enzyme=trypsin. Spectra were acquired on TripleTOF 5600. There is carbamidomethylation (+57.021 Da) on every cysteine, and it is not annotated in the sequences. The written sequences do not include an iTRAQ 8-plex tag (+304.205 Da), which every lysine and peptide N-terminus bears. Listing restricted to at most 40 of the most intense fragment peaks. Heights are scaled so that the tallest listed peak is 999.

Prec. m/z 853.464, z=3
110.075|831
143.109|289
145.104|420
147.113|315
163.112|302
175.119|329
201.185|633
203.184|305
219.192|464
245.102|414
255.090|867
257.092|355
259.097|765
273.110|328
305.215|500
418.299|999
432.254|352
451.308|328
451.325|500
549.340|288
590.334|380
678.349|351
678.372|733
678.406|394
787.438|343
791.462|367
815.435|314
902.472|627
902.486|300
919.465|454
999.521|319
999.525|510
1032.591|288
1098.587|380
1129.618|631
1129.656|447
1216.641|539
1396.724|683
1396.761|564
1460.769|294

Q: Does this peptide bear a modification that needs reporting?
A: Yes, the following: oxidation on M9.

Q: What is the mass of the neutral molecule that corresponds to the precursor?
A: 2557.370 Da, which is the difference m/z − 1.00728 multiplied by 3.

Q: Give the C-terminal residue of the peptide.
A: R (arginine).

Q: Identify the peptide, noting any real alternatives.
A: IMEHSPVPM[Oxidation]SPLESLASSAVR
Confidence: high

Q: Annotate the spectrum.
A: 418.299 = b1, 678.372 = b3, 1129.618 = y11, 902.472 = b5, 1216.641 = y12, 999.525 = b6, 305.215 = cleaved tag, 919.465 = b14-H2O²⁺, 590.334 = y6, 1098.587 = b7, 432.254 = y4, 175.119 = y1, 815.435 = b4, 1460.769 = y14, 549.340 = b2

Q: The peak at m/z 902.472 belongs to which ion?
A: For m/z 902.472, the assignment is b5: the first 5 residues (IMEHS), charge 1+.

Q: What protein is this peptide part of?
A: Pyruvate kinase (Ahy_A04g020321, A0A445DHF2), residues 365 to 385.